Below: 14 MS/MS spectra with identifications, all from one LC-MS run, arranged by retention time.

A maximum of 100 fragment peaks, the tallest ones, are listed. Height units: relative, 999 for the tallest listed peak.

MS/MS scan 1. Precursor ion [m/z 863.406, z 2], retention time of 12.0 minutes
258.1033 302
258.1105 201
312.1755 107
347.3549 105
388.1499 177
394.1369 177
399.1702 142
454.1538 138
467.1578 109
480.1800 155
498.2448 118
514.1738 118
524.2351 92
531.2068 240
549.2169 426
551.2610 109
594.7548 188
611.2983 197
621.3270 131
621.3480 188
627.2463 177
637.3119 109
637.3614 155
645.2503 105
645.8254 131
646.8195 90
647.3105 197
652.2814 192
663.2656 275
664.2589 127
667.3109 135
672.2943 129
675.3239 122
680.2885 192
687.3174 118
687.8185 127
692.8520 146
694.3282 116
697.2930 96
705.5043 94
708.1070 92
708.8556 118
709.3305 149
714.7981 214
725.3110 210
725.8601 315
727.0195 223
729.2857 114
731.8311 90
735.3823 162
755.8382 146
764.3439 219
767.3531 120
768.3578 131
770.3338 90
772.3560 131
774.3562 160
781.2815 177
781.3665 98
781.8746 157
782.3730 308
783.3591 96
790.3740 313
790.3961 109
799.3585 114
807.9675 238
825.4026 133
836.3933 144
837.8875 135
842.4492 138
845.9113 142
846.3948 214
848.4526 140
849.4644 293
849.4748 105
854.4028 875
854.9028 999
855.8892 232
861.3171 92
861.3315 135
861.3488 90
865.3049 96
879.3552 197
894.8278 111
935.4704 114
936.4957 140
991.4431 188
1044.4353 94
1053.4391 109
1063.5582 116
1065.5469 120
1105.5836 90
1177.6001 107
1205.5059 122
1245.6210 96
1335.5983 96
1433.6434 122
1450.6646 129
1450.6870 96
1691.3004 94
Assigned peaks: 549.2169 (y5), 663.2656 (y6 +N), 991.4431 (y9 +LSQ), 714.7981 (y13++), 764.3439 (y14++ +V), 621.3270 (b6), 735.3823 (b7 +N), 848.4526 (b8 +L), 1063.5582 (b10 +SQ), 1177.6001 (b11 +N), 646.8195 (b12++ +D), 675.3239 (b13++ +G), 1450.6870 (b14 +T), 725.8601 (b14++), 790.3740 (b15++ +E), 258.1105 (y2-H2O), 531.2068 (y5-H2O), 645.2503 (y6-H2O), 861.3171 (y8-NH3), 755.8382 (y14-NH3++), 1433.6434 (b14-NH3), 781.3665 (b15-H2O++), 854.4028 (precursor-H2O++), 854.9028 (precursor-NH3++), 388.1499 (int. NDGT), 781.8746 (b15-H2O++ iso1)
Call: VVVGEHNLSQNDGTEQ
Reliability: 0.99
Chemical formula: C70H112N22O29
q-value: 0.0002

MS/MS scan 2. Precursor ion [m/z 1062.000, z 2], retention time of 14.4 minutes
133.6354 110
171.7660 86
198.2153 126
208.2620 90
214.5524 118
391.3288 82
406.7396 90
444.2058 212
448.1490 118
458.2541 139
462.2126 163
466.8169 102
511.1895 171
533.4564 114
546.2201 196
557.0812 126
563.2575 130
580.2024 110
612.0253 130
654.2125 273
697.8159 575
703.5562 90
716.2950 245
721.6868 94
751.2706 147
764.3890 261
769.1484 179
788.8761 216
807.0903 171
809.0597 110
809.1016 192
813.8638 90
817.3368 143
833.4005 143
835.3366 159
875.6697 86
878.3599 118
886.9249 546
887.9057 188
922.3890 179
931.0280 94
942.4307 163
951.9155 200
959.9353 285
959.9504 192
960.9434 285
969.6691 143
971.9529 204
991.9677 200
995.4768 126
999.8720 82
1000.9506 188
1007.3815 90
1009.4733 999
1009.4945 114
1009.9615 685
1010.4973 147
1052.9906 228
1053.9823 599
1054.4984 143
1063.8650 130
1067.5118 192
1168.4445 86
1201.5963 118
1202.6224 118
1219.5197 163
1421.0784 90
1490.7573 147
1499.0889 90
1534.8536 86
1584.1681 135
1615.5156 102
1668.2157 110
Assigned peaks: 462.2126 (y4), 563.2575 (y5 +T), 1201.5963 (y11), 1490.7573 (y14 +TTS), 546.2201 (b5), 835.3366 (b8 +STT), 922.3890 (b9 +S), 959.9353 (b18++), 1009.4733 (b19++ +V), 444.2058 (y4-H2O), 1009.9615 (y19-NH3++), 716.2950 (b7-H2O), 817.3368 (b8-H2O), 1000.9506 (b19-NH3++), 1052.9906 (precursor-H2O++)
Call: SQENSSTTSPARNSLTQEVS
Reliability: 0.90
Chemical formula: C83H139N27O38
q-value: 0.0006

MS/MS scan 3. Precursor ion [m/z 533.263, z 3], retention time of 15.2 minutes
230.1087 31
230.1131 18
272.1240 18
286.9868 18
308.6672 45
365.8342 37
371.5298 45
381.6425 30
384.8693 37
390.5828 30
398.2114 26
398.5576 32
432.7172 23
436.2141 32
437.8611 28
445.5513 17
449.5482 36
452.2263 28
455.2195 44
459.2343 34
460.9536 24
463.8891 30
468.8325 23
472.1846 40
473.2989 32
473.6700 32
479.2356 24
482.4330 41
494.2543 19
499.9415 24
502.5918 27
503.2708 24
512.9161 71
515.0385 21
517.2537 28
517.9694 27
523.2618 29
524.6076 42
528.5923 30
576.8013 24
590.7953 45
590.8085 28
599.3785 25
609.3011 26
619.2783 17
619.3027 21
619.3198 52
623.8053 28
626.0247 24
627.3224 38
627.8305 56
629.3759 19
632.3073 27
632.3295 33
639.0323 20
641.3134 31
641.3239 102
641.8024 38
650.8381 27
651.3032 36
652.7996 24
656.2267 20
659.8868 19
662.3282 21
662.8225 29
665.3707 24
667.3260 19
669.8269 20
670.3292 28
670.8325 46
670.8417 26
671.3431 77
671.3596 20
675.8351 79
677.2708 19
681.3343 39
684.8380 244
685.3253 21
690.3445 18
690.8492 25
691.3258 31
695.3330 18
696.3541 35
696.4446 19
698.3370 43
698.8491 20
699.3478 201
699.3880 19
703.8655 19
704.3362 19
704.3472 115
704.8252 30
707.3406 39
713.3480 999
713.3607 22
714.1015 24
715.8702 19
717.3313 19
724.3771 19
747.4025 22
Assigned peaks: 230.1131 (y3 +GPG), 398.2114 (b4), 308.6672 (b6++ +AF), 517.2537 (b10++), 590.7953 (b11++ +F), 641.3239 (b12++ +T), 684.8380 (b13++ +S), 713.3480 (b14++ +G), 669.8269 (y13-H2O++), 670.3292 (y13-NH3++), 452.2263 (b5-NH3), 632.3073 (b12-H2O++), 675.8351 (b13-H2O++), 704.3472 (b14-H2O++), 704.8252 (b14-NH3++), 670.8325 (y13-NH3++ iso1)
Call: SGPRAFSSRSFTSGPG
Reliability: 0.90
Chemical formula: C68H104N22O23
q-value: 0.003

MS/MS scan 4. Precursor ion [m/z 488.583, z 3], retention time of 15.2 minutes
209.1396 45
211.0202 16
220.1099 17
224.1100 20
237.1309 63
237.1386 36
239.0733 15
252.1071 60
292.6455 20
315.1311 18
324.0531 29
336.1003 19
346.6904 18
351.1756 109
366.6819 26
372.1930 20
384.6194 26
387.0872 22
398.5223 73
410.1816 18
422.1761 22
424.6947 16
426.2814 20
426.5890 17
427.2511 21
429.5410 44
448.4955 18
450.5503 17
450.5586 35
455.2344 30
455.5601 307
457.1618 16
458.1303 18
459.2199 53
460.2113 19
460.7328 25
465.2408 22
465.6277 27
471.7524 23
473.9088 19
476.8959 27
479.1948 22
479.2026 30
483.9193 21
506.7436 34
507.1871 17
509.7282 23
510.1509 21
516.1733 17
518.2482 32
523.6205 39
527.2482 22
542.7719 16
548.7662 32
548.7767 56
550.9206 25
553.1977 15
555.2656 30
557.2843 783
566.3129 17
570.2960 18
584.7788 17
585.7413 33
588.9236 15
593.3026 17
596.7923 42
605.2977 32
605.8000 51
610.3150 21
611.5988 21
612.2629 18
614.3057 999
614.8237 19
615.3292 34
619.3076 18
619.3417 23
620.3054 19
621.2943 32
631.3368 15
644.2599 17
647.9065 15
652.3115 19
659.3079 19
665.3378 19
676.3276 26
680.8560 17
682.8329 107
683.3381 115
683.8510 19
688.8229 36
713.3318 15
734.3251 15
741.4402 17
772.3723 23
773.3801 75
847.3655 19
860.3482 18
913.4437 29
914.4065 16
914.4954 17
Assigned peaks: 676.3276 (y4), 773.3801 (y5 +P), 465.2408 (y6++ +R), 557.2843 (y8++ +PS), 614.3057 (y9++ +N), 682.8329 (y10++ +H), 455.5601 (y10+++), 237.1309 (b2 +VH), 351.1756 (b3 +N), 548.7662 (y8-NH3++), 605.2977 (y9-H2O++), 605.8000 (y9-NH3++), 209.1396 (a2), 252.1071 (int. HN), 455.2344 (int. NPSR), 683.3381 (y10++ iso1)
Call: VHNPSRPWWER
Reliability: 0.99
Chemical formula: C67H94N22O16
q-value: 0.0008

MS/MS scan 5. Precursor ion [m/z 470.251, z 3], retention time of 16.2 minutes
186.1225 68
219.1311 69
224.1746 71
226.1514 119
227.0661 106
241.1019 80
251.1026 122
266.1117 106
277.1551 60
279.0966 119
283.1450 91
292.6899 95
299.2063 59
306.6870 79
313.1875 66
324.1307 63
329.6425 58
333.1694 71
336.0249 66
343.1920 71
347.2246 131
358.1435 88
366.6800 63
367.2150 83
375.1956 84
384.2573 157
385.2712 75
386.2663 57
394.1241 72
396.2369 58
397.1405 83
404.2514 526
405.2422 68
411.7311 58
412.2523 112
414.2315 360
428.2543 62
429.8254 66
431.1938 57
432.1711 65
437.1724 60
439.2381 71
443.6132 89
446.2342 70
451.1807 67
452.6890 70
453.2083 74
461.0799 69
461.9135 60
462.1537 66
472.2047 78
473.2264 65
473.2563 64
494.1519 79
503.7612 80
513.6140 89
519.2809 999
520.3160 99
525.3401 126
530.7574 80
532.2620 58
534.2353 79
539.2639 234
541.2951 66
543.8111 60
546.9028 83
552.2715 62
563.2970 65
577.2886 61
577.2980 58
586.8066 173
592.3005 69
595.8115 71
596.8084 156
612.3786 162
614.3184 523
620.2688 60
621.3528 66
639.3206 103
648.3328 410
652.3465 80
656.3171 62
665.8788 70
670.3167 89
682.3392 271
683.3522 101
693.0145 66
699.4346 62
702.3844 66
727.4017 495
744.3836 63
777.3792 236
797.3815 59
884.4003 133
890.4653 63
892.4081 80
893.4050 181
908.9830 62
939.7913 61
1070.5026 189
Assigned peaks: 219.1311 (y2 +LS), 347.2246 (y3 +K), 404.2514 (y4 +G), 519.2809 (y5 +D), 682.3392 (y6 +Y), 797.3815 (y7 +D), 884.4003 (y8 +S), 1070.5026 (y10 +SV), 648.3328 (y12++ +PK), 525.3401 (b5), 612.3786 (b6 +S), 306.6870 (b6++), 727.4017 (b7 +D), 890.4653 (b8 +Y), 595.8115 (b11++ +DGK), 652.3465 (b12++ +L), 639.3206 (y12-H2O++), 586.8066 (b11-H2O++), 299.2063 (int. GKL), 313.1875 (int. PKS), 394.1241 (int. DYD), 614.3184 (int. PKSVSD)
Call: LPKSVSDYDGKLS
Reliability: 0.99
Chemical formula: C62H101N15O22
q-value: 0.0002

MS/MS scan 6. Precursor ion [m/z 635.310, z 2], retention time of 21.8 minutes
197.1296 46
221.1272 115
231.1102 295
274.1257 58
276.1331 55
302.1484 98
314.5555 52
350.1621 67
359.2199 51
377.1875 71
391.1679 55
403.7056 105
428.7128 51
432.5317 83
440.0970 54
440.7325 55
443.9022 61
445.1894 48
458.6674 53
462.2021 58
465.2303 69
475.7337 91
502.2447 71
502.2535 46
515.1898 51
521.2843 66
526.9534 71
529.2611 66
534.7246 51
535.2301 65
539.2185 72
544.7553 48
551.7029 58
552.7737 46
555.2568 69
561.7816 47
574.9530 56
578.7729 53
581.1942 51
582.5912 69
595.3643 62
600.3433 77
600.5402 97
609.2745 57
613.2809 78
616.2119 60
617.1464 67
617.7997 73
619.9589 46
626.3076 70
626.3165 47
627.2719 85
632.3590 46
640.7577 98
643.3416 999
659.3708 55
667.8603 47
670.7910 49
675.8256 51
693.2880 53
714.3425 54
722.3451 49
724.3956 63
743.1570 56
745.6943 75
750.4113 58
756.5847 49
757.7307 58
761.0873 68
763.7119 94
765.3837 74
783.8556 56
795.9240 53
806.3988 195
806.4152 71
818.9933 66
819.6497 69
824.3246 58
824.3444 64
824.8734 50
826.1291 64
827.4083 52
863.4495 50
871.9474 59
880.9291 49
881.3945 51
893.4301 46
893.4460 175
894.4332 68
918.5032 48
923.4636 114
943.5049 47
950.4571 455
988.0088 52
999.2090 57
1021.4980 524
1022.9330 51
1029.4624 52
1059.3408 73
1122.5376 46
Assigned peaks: 643.3416 (y5), 806.3988 (y6 +Y), 403.7056 (y6++), 893.4301 (y7 +S), 950.4571 (y8 +G), 475.7337 (y8++), 1021.4980 (y9 +A), 377.1875 (b4), 627.2719 (b6 +SY), 1122.5376 (b10), 561.7816 (b10++), 529.2611 (y4-NH3), 626.3165 (y5-NH3), 502.2447 (y9-H2O++), 231.1102 (b2-H2O), 302.1484 (b3-H2O), 609.2745 (b6-H2O), 552.7737 (b10-H2O++), 221.1272 (a2), 626.3076 (precursor-H2O++)
Call: FTAGSYPRLEE
Reliability: 0.99
Chemical formula: C57H84N14O19
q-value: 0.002

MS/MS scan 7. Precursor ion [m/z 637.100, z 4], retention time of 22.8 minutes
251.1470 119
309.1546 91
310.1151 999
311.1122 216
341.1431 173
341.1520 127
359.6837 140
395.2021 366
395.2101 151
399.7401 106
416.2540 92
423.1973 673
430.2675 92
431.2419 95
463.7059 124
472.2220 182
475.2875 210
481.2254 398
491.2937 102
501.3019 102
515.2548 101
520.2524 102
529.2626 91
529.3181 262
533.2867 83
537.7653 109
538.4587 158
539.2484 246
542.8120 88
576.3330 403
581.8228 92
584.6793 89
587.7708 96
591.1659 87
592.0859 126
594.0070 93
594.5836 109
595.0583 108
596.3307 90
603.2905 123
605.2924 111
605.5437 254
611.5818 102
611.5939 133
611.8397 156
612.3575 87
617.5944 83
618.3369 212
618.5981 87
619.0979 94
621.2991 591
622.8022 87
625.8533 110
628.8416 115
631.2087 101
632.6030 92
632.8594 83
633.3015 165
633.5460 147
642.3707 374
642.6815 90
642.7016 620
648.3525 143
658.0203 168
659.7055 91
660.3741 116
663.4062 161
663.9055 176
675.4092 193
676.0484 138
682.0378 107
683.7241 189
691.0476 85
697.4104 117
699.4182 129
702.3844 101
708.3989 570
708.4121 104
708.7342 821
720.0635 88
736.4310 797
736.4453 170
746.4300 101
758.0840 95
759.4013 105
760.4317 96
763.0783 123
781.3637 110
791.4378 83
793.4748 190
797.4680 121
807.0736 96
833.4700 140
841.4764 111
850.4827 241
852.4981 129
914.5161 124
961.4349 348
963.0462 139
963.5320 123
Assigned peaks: 475.2875 (y5), 576.3330 (y6 +T), 675.4092 (y7 +V), 416.2540 (y12+++), 736.4310 (y14++ +PQ), 491.2937 (y14+++), 850.4827 (y16++ +DL), 914.5161 (y17++ +Q), 963.0462 (y18++ +P), 642.3707 (y18+++), 676.0484 (y19+++ +T), 708.3989 (y20+++ +P), 310.1151 (b3 +GDH), 423.1973 (b4 +I), 520.2524 (b5 +P), 621.2991 (b6 +T), 359.6837 (b7++ +P), 961.4349 (b9 +QD), 481.2254 (b9++), 537.7653 (b10++ +L), 691.0476 (b19+++), 841.4764 (y16-H2O++), 603.2905 (b6-H2O), 472.2220 (b9-H2O++), 395.2021 (a4), 632.6030 (precursor-H2O++++), 341.1431 (int. PQD), 430.2675 (int. TSKL), 539.2484 (int. PTPQD), 632.8594 (precursor-H2O++++ iso1), 642.7016 (y18+++ iso1), 708.7342 (y20+++ iso1)
Call: GDHIPTPQDLPQRKSSLVTSKLAG
Reliability: 0.99
Chemical formula: C110H185N33O36
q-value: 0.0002

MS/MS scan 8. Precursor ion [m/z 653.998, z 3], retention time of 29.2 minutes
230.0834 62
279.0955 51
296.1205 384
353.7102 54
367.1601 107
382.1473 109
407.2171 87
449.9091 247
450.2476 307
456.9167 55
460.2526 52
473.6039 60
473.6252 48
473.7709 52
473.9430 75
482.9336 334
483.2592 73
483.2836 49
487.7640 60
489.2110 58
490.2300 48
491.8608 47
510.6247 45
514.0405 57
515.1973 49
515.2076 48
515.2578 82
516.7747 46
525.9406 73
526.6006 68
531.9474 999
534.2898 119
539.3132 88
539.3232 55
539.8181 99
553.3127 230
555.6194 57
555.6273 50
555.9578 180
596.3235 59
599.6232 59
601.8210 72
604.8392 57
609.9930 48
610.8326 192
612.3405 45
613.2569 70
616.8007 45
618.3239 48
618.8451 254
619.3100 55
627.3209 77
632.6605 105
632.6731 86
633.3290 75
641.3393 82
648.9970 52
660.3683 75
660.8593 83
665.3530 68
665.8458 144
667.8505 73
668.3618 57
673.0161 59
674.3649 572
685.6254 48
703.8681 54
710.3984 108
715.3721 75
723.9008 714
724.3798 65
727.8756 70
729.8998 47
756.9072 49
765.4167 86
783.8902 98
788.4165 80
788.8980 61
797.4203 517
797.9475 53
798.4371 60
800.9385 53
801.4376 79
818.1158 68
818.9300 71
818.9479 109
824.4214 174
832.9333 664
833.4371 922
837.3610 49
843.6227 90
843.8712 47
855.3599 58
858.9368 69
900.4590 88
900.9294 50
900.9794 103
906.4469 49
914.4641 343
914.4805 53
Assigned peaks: 296.1205 (y2 +YN), 367.1601 (y3 +A), 613.2569 (y5 +VM[Oxidation]), 855.3599 (y7 +NQ), 553.3127 (b9++), 674.3649 (b11++ +NQ), 723.9008 (b12++ +V), 797.4203 (b13++ +M[Oxidation]), 832.9333 (b14++ +A), 914.4641 (b15++ +Y), 279.0955 (y2-NH3), 487.7640 (b8-H2O++), 601.8210 (b10-NH3++), 665.3530 (b11-H2O++), 665.8458 (b11-NH3++), 715.3721 (b12-NH3++), 788.4165 (b13-H2O++), 788.8980 (b13-NH3++), 824.4214 (b14-NH3++), 632.6605 (precursor-CH4SO+++), 489.2110 (int. NQVM[Oxidation]), 515.2578 (int. TWIN), 833.4371 (b14++ iso1)
Call: RVSKFSTWINQVM[Oxidation]AYN
Reliability: 0.90
Chemical formula: C88H134N24O25S
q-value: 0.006

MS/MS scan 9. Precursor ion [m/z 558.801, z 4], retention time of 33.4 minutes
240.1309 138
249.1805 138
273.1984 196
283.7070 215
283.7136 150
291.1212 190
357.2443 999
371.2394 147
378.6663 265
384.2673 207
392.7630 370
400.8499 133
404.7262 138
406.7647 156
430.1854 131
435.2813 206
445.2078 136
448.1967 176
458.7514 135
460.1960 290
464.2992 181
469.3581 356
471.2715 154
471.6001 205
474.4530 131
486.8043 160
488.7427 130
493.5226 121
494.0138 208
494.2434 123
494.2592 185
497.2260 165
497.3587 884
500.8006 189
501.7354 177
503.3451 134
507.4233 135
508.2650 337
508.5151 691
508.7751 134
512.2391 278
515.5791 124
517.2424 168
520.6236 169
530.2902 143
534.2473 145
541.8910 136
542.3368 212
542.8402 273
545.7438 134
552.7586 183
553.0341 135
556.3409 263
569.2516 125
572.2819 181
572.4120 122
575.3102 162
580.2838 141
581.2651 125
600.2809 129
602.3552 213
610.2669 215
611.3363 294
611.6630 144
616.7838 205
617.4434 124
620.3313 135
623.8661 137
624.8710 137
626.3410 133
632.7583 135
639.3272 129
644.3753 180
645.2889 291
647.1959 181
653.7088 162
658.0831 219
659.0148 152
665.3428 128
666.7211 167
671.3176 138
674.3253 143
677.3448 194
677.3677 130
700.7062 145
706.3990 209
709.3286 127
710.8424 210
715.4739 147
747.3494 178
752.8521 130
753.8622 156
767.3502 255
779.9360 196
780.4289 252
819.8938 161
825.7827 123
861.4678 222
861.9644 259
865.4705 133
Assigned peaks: 674.3253 (y6), 710.8424 (y12++), 819.8938 (y14++ +FA), 384.2673 (b3 +VRK), 497.3587 (b4 +L), 249.1805 (b4++), 371.2394 (b6++ +PF), 406.7647 (b7++ +A), 556.3409 (b10++ +EGL), 706.3990 (b12++ +YH), 471.2715 (b12+++), 779.9360 (b13++ +F), 861.4678 (b14++ +Y), 620.3313 (b15+++ +H), 677.3448 (b17+++ +NG), 494.2434 (y5-NH3), 552.7586 (y9-NH3++), 861.9644 (b14++ iso1)
Call: VRKLPFAEGLYHFYHNGLA
Reliability: 0.99
Chemical formula: C107H154N28O25
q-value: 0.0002

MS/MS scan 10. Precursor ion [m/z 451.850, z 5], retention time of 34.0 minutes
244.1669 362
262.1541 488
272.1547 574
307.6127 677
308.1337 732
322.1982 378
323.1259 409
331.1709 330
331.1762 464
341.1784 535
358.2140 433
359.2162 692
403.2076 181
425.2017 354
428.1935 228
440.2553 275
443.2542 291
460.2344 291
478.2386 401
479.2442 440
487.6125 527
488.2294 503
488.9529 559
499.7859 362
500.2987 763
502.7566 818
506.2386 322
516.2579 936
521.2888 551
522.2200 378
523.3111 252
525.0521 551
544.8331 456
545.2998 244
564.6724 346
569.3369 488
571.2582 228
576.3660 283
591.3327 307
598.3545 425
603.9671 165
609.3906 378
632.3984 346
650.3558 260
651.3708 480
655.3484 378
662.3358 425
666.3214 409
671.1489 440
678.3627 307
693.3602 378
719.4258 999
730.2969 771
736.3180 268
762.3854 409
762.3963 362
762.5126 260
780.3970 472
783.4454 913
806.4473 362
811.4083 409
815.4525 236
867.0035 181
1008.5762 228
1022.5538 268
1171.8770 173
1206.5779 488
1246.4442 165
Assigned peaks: 244.1669 (y2 +PK), 358.2140 (y3 +N), 762.3963 (y6 +AFW), 341.1784 (y8+++ +KM), 331.1709 (b3 +SSR), 478.2386 (b4 +F), 591.3327 (b5 +L), 678.3627 (b6 +S), 806.4473 (b7 +K), 502.7566 (y8-NH3++), 460.2344 (b4-H2O), 443.2542 (b8-H2O++), 499.7859 (b9-H2O++)
Call: SSRFLSKPIFAKMAFWNPK
Reliability: 0.99
Chemical formula: C108H163N27O24S
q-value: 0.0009

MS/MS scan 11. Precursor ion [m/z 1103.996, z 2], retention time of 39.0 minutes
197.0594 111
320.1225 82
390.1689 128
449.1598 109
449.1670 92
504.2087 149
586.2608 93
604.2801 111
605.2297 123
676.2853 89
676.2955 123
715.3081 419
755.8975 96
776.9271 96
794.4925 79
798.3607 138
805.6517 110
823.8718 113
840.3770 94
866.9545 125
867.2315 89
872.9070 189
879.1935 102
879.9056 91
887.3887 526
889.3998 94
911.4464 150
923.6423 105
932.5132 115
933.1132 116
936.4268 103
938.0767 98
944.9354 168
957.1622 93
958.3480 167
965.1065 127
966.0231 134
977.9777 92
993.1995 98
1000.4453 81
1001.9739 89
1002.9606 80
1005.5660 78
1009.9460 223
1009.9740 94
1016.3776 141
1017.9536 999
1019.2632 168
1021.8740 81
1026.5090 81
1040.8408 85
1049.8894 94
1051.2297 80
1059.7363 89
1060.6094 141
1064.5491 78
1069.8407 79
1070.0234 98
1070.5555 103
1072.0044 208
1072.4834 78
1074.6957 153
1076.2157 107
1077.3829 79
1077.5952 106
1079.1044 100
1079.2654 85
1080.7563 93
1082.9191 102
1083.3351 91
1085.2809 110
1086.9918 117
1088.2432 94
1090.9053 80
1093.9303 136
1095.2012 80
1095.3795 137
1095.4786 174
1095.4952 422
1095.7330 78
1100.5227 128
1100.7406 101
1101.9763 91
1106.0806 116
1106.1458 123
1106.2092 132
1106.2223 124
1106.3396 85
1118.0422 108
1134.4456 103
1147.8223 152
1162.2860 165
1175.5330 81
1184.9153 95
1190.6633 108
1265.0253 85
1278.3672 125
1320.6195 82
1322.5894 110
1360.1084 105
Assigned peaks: 320.1225 (y3 +M[Oxidation]PG), 449.1670 (y4 +E), 676.2955 (y7 +GGI), 887.3887 (y9 +PN), 1009.9740 (y19++), 604.2801 (b6), 798.3607 (b8 +GH), 911.4464 (b9 +L), 1320.6195 (b12 +DFF), 879.9056 (b17++), 1017.9536 (b19++ +EM[Oxidation]), 586.2608 (b6-H2O), 1095.4786 (precursor-NH3++), 390.1689 (int. IEM[Oxidation])
Call: GMSQTVGHLDFFPNGGIEM[Oxidation]PG
Reliability: 0.90
Chemical formula: C96H143N25O31S2
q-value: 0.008

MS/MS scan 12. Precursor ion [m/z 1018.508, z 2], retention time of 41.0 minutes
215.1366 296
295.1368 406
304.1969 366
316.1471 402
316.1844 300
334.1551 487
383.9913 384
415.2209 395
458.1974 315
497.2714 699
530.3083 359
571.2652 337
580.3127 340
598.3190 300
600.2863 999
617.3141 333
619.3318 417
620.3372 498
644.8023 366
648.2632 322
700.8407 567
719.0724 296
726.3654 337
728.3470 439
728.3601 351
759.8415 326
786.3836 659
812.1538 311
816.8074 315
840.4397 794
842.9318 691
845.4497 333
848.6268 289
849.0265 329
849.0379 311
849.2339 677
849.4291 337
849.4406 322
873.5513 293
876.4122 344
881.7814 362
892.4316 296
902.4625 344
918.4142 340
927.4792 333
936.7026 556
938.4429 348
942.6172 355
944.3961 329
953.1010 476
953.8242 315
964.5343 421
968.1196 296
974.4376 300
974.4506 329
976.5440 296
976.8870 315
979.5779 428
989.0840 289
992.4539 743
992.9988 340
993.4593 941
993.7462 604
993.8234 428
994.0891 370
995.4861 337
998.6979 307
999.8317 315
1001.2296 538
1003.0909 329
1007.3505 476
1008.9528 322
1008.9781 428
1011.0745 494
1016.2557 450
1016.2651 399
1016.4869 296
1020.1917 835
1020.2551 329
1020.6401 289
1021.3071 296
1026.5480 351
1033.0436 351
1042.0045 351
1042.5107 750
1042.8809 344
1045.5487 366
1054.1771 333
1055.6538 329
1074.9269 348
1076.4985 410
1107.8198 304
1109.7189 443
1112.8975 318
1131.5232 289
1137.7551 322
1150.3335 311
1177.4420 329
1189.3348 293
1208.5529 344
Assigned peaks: 334.1551 (y3 +ESV), 619.3318 (y6 +ATL), 600.2863 (b5), 728.3470 (b6 +Q), 992.4539 (b8 +YT), 316.1471 (y3-H2O), 1026.5480 (y10-H2O), 974.4506 (b8-H2O), 215.1366 (a2)
Call: EIVEEQYTPQSLATLESV
Reliability: 0.90
Chemical formula: C89H142N20O34
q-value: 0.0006

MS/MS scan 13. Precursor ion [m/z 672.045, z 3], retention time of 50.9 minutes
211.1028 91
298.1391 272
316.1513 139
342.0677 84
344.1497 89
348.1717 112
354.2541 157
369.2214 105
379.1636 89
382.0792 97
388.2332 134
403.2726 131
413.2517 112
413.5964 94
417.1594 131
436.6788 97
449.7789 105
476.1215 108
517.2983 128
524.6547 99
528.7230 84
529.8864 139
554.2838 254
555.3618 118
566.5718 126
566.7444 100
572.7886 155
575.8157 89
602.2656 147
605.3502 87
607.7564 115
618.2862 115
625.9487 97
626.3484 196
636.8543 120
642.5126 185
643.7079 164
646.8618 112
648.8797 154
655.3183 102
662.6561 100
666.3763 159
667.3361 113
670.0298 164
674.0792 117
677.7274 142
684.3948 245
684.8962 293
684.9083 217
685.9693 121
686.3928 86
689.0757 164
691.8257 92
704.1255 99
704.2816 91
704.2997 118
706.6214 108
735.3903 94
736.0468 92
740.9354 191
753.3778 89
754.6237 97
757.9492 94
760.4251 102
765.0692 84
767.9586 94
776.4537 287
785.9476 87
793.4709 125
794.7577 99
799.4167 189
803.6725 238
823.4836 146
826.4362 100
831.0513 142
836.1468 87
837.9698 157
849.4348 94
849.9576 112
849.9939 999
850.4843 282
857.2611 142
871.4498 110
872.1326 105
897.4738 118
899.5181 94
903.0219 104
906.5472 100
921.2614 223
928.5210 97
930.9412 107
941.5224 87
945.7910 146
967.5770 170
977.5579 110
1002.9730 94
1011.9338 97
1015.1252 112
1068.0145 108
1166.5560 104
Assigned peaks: 793.4709 (y6), 906.5472 (y7 +L), 648.8797 (y10++ +NYI), 684.3948 (y11++ +A), 740.9354 (y12++ +L), 776.4537 (y13++ +A), 849.9939 (y14++ +F), 899.5181 (y15++ +V), 316.1513 (b3 +DTV), 941.5224 (y16-NH3++), 298.1391 (b3-H2O), 666.3763 (precursor-NH3+++), 684.8962 (y11++ iso1)
Call: DTVFALANYILFKGKWK
Reliability: 0.99
Chemical formula: C99H148N22O23
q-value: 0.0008

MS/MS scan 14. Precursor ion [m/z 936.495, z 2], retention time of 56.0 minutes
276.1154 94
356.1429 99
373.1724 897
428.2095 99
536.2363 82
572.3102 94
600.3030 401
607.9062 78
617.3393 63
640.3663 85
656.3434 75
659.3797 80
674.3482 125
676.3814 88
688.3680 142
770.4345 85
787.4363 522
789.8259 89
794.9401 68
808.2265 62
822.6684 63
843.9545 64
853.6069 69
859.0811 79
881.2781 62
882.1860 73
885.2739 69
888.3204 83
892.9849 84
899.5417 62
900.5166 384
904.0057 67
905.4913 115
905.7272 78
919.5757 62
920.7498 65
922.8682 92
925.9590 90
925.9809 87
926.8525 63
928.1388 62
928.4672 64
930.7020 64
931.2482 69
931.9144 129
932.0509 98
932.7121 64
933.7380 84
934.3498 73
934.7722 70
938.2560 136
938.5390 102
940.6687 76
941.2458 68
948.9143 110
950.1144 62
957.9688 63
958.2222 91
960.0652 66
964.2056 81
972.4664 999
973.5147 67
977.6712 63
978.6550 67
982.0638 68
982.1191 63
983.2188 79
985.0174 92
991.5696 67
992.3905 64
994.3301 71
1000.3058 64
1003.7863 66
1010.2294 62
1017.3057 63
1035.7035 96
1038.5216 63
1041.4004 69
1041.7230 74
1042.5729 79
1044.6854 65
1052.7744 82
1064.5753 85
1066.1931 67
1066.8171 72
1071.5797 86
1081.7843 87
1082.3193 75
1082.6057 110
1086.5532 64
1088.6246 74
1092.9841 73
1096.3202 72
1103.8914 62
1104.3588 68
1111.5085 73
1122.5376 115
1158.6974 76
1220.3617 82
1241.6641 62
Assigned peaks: 276.1154 (y2 +QE), 373.1724 (y3 +P), 536.2363 (y4 +Y), 972.4664 (y8), 688.3680 (b6), 787.4363 (b7 +V), 900.5166 (b8 +L), 356.1429 (y3-NH3), 600.3030 (b5-NH3)
Call: FIDLQAVLPPELYPQE
Reliability: 0.90
Chemical formula: C89H134N18O26
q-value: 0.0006

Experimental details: Material from Mus musculus was analysed. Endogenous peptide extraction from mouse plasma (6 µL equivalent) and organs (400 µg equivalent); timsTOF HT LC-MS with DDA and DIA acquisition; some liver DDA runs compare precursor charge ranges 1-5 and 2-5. Sample conditions: material: pancreas; extract: endogenous peptide extract. Protease digestion: not performed. For these measurements the instrument was timsTOF HT.